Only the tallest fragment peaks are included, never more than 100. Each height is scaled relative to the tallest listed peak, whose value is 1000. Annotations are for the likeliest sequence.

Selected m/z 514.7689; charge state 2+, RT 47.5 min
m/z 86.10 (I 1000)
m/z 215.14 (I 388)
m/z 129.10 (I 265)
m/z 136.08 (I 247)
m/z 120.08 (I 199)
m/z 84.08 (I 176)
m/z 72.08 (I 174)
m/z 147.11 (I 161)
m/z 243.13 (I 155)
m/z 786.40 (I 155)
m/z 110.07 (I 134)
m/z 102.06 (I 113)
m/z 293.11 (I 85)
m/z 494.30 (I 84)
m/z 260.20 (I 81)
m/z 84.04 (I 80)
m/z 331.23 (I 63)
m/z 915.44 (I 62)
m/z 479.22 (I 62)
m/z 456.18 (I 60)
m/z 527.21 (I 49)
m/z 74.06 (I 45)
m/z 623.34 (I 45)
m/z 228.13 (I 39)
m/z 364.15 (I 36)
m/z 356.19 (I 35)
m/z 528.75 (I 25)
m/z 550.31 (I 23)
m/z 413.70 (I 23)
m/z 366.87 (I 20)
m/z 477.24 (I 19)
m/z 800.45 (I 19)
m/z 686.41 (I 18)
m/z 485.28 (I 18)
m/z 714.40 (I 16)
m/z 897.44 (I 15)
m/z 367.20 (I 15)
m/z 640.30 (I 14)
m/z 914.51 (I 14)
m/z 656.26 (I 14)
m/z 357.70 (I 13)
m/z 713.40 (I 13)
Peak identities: {"L/I immonium": 86.10, "a2": 215.14, "y1-H2O": 129.10, "Y immonium": 136.08, "K-NH3 immonium": 84.08, "y1": 147.11, "b2": 243.13, "y6": 786.40, "E immonium": 102.06, "int(EY)": 293.11, "y4": 494.30, "y2": 260.20, "E-H2O immonium": 84.04, "y3": 331.23, "y7": 915.44, "int(YEY)": 456.18, "int(YEYA)": 527.21, "y5": 623.34, "int(EYA)": 364.15, "int(EYAL)": 477.24, "y7-H2O": 897.44}
Best candidate: LEYEYALK
Conf.: 99%
Competing matches: none found
Mass error: +0.6 ppm | Precursor neutral mass: 1027.523 Da

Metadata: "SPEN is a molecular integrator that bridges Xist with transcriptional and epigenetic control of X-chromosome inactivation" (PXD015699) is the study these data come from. Source organism: Mus musculus. Experimental condition: material: nuclear extract; extract: GFP-trap immunoprecipitate. Proteolysis was carried out with trypsin. MS/MS on Q Exactive HF-X, fragmentation by HCD.